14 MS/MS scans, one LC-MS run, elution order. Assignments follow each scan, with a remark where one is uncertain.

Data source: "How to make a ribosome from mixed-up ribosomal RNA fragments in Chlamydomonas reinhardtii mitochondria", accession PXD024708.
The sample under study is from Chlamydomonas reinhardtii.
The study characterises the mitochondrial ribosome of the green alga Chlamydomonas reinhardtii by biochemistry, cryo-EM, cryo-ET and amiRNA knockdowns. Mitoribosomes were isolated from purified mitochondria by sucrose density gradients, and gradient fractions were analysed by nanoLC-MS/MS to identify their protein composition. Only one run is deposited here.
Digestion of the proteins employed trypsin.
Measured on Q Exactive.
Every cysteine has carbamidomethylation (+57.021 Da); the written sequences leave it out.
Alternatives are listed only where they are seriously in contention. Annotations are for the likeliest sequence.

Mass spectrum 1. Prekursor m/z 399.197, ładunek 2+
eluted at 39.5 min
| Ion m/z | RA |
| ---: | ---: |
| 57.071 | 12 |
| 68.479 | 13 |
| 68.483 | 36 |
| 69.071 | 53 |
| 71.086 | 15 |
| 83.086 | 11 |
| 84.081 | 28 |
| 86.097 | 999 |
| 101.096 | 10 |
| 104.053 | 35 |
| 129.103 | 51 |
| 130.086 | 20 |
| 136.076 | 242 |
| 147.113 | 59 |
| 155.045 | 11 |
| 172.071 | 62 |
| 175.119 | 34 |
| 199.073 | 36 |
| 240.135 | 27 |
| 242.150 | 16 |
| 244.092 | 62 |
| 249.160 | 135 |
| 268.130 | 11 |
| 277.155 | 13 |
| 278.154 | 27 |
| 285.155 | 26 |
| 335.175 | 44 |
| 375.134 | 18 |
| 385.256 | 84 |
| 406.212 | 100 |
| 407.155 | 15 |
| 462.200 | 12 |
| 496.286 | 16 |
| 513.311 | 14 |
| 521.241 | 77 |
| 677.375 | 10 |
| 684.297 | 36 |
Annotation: 84.081 -> immonium K-NH3; 86.097 -> immonium L/I; 104.053 -> immonium M; 129.103 -> y1-H2O; 130.086 -> y1-NH3; 136.076 -> immonium Y; 147.113 -> y1; 244.092 -> internal DAG; 249.160 -> a2; 277.155 -> b2; 278.154 -> y2; 335.175 -> y3; 375.134 -> internal DAGM; 406.212 -> y4; 407.155 -> internal YDAG; 521.241 -> y5; 684.297 -> y6
Call: IYDAGMK (prob. 99%)

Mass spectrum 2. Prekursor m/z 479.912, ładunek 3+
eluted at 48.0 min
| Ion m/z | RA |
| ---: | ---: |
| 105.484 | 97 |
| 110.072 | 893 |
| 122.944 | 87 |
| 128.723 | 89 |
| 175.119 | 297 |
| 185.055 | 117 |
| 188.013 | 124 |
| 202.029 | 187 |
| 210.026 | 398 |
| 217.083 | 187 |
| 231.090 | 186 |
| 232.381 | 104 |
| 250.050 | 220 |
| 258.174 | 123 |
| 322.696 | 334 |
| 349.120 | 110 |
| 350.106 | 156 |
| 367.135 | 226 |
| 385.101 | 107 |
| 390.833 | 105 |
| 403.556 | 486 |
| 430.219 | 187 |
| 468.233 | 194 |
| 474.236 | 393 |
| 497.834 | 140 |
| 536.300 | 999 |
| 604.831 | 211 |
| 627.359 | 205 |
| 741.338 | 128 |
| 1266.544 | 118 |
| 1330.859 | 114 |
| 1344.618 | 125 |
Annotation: 110.072 -> immonium H; 175.119 -> y1; 258.174 -> y4(2+); 322.696 -> y5(2+); 350.106 -> b3-NH3; 367.135 -> b3; 403.556 -> y11(3+); 474.236 -> p-NH3(3+); 536.300 -> y10(2+); 604.831 -> y11(2+); 627.359 -> y5-NH3
Call: DNHGAVAEEALRR (prob. 90%)

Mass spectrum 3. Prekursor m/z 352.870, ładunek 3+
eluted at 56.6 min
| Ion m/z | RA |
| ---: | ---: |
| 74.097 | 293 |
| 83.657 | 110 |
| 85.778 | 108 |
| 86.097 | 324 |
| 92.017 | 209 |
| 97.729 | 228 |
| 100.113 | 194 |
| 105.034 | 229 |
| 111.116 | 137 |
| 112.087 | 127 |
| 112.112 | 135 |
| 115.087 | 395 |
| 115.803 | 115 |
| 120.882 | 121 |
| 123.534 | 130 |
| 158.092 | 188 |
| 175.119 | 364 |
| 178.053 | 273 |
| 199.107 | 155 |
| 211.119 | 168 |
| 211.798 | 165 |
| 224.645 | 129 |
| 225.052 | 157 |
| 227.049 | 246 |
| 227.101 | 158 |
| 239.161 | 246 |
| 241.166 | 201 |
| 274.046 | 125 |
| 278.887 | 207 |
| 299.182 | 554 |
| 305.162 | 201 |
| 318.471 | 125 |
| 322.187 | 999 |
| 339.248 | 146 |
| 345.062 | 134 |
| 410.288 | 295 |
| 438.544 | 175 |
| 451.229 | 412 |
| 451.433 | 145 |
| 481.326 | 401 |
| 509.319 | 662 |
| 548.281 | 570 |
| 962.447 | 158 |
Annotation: 86.097 -> immonium L/I; 112.087 -> immonium R-NH3; 115.087 -> a2; 158.092 -> y1-NH3; 175.119 -> y1; 199.107 -> internal PE-CO; 227.101 -> internal PE; 299.182 -> b3; 305.162 -> y2-NH3; 322.187 -> y2; 451.229 -> y3; 481.326 -> a5; 509.319 -> b5; 548.281 -> y4
Call: AARPLPEFR (prob. 99%)

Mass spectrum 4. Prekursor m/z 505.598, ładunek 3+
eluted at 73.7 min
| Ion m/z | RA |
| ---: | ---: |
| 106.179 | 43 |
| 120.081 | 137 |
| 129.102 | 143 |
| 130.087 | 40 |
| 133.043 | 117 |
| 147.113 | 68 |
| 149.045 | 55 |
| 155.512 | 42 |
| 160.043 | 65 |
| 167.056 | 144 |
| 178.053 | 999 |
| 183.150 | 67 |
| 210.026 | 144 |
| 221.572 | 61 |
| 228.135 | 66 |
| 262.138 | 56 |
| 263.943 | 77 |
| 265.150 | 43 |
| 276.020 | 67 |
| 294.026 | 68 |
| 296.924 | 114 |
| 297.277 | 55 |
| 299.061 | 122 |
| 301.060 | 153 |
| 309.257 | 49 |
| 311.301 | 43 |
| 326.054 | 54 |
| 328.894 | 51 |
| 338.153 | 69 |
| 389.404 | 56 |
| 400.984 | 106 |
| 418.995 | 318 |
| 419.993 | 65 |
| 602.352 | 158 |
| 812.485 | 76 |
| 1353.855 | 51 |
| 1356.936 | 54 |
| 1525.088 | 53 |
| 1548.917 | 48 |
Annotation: 129.102 -> y1-H2O; 130.087 -> y1-NH3; 133.043 -> immonium C(cam); 147.113 -> y1; 262.138 -> y2; 602.352 -> y5; 812.485 -> y7
Call: NKYHCPIINLDK (prob. 90%)

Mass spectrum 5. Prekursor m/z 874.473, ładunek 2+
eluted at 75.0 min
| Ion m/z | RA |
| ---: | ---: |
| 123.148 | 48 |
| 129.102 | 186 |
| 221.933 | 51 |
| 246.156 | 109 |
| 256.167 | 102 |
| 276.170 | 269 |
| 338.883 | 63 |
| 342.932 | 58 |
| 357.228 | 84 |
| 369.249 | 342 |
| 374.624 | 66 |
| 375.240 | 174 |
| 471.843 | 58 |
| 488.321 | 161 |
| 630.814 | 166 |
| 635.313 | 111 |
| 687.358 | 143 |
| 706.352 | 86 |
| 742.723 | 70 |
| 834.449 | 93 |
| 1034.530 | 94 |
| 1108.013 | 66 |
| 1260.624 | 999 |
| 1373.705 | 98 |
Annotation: 246.156 -> y2; 276.170 -> b2; 357.228 -> b3-H2O; 375.240 -> b3; 488.321 -> b4; 630.814 -> y11(2+); 635.313 -> y5; 687.358 -> y12(2+); 706.352 -> y6; 834.449 -> y7; 1034.530 -> y9; 1260.624 -> y11; 1373.705 -> y12
Call: FKVLPEAEKAPYEAR (prob. 99%)

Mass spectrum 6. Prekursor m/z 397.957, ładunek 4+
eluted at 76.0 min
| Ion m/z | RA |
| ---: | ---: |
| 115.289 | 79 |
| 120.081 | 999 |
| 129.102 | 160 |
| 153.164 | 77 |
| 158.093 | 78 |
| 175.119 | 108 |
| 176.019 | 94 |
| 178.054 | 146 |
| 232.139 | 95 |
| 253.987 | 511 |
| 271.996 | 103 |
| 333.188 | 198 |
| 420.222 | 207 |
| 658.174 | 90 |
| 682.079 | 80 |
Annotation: 120.081 -> immonium F; 158.093 -> y1-NH3; 175.119 -> y1; 232.139 -> y2; 333.188 -> y3; 420.222 -> y4
Call: KLDSHLAEQFSTGR (prob. 90%)

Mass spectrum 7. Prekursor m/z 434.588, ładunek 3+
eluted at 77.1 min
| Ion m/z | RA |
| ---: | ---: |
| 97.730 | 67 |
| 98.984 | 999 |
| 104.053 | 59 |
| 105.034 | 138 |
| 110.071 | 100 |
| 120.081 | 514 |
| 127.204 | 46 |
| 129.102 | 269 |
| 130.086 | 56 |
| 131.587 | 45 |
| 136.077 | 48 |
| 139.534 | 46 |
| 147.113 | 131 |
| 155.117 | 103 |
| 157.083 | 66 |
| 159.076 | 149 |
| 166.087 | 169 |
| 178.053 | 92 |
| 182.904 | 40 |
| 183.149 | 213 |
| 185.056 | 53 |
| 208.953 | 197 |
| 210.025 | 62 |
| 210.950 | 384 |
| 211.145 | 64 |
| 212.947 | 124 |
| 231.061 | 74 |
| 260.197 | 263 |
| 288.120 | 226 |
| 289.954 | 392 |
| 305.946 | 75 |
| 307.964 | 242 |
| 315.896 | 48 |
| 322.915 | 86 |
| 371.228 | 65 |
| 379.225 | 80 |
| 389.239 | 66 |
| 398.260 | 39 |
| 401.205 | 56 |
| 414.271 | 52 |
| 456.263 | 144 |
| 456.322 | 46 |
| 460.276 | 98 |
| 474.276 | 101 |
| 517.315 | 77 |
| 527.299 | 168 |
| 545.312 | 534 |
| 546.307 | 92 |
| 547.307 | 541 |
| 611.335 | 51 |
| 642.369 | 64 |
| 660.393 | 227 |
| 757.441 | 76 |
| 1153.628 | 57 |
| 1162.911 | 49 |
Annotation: 104.053 -> immonium M; 129.102 -> y1-H2O; 130.086 -> y1-NH3; 147.113 -> y1; 260.197 -> y2; 288.120 -> internal SAE; 371.228 -> y3-H2O; 379.225 -> y7(2+); 389.239 -> y3; 401.205 -> internal LSAE; 456.263 -> b4-H2O; 460.276 -> y4; 474.276 -> b4; 517.315 -> a5; 527.299 -> b5-H2O; 545.312 -> b5; 547.307 -> y5; 611.335 -> internal PLSAEL; 642.369 -> b6; 660.393 -> y6; 757.441 -> y7
Call: KLMTAPLSAELK (prob. 99%)

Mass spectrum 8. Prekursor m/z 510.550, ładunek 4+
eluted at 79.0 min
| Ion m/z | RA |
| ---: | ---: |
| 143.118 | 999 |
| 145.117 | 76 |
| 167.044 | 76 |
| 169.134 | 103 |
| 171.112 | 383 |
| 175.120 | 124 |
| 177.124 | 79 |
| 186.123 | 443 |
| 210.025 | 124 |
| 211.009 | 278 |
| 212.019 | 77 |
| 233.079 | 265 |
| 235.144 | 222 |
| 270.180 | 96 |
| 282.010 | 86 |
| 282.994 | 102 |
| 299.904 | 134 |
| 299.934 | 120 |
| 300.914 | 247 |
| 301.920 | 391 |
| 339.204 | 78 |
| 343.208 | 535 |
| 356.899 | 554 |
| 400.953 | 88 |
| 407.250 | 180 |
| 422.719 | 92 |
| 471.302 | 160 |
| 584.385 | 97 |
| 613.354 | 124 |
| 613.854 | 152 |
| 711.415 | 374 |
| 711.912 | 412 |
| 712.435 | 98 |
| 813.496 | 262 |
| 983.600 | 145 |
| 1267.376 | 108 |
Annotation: 143.118 -> a2; 171.112 -> b2; 175.120 -> y1; 186.123 -> internal GK; 270.180 -> b3; 343.208 -> y3; 407.250 -> y7(2+); 471.302 -> y4; 584.385 -> y5; 613.354 -> y11(2+); 613.854 -> b12(2+); 711.415 -> y13(2+); 711.912 -> y13(2+) M+1; 813.496 -> y7; 983.600 -> y9
Call: GIVYGKPVNQGITQLKPAR (prob. 99%)

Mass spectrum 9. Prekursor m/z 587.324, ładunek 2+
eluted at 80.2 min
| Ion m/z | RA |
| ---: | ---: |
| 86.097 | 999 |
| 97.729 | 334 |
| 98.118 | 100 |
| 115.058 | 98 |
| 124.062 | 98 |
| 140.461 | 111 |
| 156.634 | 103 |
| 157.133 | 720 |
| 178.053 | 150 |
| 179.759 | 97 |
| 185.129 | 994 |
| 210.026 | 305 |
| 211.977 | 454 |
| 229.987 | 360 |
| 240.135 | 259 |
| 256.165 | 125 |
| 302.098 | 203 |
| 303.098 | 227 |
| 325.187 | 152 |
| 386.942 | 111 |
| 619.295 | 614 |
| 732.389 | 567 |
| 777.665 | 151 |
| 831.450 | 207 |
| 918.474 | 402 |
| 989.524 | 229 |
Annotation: 86.097 -> immonium L/I; 157.133 -> a2; 185.129 -> b2; 256.165 -> b3; 325.187 -> b4-H2O; 619.295 -> y5; 732.389 -> y6; 831.450 -> y7; 918.474 -> y8; 989.524 -> y9
Call: LAASVLNCGLR (prob. 99%)

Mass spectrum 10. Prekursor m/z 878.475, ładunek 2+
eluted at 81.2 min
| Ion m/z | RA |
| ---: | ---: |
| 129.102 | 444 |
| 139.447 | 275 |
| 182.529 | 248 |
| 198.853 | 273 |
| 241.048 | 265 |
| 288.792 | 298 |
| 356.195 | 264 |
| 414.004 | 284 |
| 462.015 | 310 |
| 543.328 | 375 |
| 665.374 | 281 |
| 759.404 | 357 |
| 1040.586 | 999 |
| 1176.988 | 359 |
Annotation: 356.195 -> b3-NH3; 543.328 -> y5; 759.404 -> y7; 1040.586 -> y10
Call: KMIGATNPLASEPGTIR (prob. 60%)

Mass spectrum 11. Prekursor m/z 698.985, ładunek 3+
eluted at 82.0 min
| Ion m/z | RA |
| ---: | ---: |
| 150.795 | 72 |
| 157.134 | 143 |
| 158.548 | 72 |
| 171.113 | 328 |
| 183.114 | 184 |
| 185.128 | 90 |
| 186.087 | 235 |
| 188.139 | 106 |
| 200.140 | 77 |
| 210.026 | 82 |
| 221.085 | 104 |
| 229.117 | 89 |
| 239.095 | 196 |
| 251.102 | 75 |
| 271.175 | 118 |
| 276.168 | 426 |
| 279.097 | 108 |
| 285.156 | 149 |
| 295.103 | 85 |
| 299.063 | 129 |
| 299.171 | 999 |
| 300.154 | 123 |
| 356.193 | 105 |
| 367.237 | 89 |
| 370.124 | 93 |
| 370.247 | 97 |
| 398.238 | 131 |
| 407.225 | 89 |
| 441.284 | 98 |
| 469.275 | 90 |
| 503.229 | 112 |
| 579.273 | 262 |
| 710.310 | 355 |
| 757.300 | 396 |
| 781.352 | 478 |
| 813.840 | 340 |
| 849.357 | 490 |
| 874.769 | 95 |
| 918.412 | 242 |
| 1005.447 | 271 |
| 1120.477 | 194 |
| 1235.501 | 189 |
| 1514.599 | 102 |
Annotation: 157.134 -> internal AL-CO; 171.113 -> b2; 185.128 -> internal AL; 186.087 -> internal GQ; 229.117 -> internal LD; 251.102 -> internal DY-CO; 271.175 -> a3; 276.168 -> y2; 279.097 -> internal DY; 285.156 -> internal GQV; 299.171 -> b3; 300.154 -> internal ALD; 356.193 -> internal GQVA; 370.247 -> a4; 398.238 -> b4; 441.284 -> a5; 469.275 -> b5; 503.229 -> y9(2+); 579.273 -> y5; 710.310 -> y6; 757.300 -> y13(2+); 781.352 -> y7; 813.840 -> y14(2+); 849.357 -> y15(2+); 918.412 -> y8; 1005.447 -> y9; 1120.477 -> y10; 1235.501 -> y11
Call: LGQVALDYDDSHAMSSETR (prob. 99%)

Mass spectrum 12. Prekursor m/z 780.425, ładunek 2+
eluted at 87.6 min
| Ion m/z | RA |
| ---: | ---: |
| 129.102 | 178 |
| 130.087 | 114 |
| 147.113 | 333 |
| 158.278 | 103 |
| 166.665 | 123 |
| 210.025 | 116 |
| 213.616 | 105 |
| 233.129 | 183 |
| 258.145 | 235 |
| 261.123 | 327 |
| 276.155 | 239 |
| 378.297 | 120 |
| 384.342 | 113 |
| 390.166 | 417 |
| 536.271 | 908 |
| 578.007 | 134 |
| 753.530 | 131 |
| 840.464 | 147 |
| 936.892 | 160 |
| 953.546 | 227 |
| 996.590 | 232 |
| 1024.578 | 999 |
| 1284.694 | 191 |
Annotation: 129.102 -> y1-H2O; 130.087 -> y1-NH3; 147.113 -> y1; 233.129 -> internal PY-CO; 258.145 -> y2-H2O; 261.123 -> internal PY; 276.155 -> y2; 390.166 -> internal PYE; 536.271 -> y4; 840.464 -> b8; 953.546 -> b9; 996.590 -> a10; 1024.578 -> b10; 1284.694 -> b12
Call: EVIRDVAGLAPYEK (prob. 90%)

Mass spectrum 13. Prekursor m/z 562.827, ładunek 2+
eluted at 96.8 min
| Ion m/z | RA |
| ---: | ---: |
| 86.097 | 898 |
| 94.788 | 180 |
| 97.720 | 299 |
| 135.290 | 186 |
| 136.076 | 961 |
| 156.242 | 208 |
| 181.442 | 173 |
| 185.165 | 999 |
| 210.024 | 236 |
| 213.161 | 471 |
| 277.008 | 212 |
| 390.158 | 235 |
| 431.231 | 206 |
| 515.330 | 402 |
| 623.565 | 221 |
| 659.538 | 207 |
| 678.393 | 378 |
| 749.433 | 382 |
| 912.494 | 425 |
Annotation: 86.097 -> immonium L/I; 136.076 -> immonium Y; 185.165 -> a2; 213.161 -> b2; 515.330 -> y5; 678.393 -> y6; 749.433 -> y7; 912.494 -> y8
Call: VLYAYGVLAR (prob. 90%)

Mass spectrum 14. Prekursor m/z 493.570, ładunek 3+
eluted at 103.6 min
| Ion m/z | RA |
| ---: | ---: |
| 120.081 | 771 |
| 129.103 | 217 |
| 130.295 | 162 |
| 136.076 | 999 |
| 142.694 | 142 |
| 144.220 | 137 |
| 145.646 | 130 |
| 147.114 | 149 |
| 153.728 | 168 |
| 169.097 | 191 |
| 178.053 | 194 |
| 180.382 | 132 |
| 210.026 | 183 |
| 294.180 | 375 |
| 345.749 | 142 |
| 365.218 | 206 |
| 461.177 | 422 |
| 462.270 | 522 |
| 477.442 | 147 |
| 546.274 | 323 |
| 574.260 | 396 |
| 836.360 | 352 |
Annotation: 120.081 -> immonium F; 129.103 -> y1-H2O; 136.076 -> immonium Y; 147.114 -> y1; 169.097 -> internal PA; 294.180 -> y2; 365.218 -> y3; 461.177 -> b4-H2O; 462.270 -> y4; 574.260 -> b5-H2O; 836.360 -> b7-H2O
Call: EPDHIFDYPAFK (prob. 90%)